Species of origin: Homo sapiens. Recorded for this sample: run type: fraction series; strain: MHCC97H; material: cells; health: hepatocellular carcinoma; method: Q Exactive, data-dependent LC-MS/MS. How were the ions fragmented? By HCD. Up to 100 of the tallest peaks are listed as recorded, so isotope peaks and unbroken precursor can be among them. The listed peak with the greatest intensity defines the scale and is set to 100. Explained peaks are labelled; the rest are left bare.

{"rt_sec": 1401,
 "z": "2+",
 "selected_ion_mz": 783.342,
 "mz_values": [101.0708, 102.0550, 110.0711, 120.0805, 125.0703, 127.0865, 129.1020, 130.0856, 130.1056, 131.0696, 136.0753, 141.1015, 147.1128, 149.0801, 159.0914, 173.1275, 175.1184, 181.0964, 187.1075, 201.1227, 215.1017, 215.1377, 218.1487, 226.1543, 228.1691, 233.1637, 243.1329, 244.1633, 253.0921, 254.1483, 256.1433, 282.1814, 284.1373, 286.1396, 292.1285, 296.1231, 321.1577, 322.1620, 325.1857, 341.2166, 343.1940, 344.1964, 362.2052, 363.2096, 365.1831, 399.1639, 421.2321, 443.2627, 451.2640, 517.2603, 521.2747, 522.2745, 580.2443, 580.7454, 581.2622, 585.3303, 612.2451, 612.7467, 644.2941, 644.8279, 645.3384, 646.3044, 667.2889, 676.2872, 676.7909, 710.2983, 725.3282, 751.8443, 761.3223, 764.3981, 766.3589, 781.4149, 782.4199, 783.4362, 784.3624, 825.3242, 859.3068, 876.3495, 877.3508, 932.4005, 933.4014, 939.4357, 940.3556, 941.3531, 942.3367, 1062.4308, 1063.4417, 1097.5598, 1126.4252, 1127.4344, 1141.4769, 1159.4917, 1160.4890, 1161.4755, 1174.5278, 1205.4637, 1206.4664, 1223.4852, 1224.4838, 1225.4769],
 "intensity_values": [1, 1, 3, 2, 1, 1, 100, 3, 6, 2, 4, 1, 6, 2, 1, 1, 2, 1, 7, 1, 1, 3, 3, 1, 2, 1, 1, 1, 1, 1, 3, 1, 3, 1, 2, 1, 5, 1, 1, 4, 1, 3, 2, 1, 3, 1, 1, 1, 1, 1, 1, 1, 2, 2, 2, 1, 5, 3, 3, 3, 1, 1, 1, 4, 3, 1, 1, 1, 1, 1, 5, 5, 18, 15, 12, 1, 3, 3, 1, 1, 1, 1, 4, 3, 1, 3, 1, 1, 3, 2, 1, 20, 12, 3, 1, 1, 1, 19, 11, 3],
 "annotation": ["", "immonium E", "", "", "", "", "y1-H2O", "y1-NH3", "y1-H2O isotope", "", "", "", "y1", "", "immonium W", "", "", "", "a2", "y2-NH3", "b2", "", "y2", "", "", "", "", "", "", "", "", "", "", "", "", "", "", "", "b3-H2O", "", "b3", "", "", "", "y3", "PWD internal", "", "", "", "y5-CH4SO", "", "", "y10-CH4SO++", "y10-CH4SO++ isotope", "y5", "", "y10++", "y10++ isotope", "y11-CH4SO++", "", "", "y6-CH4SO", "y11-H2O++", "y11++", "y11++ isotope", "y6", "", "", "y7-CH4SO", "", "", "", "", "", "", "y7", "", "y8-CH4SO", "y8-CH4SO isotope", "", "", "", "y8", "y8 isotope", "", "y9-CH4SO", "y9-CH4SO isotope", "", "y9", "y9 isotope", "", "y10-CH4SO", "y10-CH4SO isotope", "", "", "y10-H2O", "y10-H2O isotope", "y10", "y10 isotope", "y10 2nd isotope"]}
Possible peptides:
1) DVKPWDDETDM(ox)AK: almost certain
Molecular formula: C66H100N16O26S | Calculated monoisotopic mass: 1564.6715 Da | Explained intensity: 64% | Protein: Elongation factor 1-beta (EEF1B2, P24534) | Protein positions: 145-157 | Measured neutral mass: 1564.669 Da